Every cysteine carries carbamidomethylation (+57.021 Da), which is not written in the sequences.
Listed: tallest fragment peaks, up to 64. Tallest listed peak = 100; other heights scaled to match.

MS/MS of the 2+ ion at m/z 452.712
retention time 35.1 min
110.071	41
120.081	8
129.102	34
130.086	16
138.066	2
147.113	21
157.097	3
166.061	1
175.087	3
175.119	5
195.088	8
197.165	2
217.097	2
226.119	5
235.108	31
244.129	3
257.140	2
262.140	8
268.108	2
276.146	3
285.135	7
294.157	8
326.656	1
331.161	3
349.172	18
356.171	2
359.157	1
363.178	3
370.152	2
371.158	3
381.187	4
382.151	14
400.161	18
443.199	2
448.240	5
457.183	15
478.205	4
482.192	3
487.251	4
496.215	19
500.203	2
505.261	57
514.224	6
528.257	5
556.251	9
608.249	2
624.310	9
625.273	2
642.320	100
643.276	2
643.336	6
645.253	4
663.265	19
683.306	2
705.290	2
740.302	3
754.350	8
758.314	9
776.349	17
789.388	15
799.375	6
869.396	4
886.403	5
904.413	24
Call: DFHGVSDK
Assignment confidence: near certain
Modified residues: none
Matched intensity: 77%
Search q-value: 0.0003
Identified fragments: [(642.320, "y6"), (505.261, "y5"), (110.071, "imm H"), (129.102, "y1-18"), (235.108, "a2"), (904.413, "precursor"), (147.113, "y1"), (400.161, "b3"), (349.172, "y3"), (130.086, "y1-17"), (789.388, "y7"), (457.183, "b4"), (382.151, "b3-18"), (556.251, "b5"), (624.310, "y6-18"), (758.314, "b7"), (120.081, "imm F"), (262.140, "y2"), (195.088, "internal HG"), (294.157, "internal HGV"), (285.135, "internal FH"), (448.240, "y4"), (528.257, "a5"), (487.251, "y5-18"), (381.187, "internal HGVS"), (157.097, "internal GV"), (244.129, "y2-18"), (740.302, "b7-18"), (331.161, "y3-18"), (625.273, "b6-18"), (257.140, "internal FH-28"), (359.157, "internal GVSD")]

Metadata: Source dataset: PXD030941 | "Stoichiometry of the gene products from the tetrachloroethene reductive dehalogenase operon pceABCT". Peptides were generated by digestion with trypsin. Tandem mass spectra were obtained on Orbitrap Exploris 480.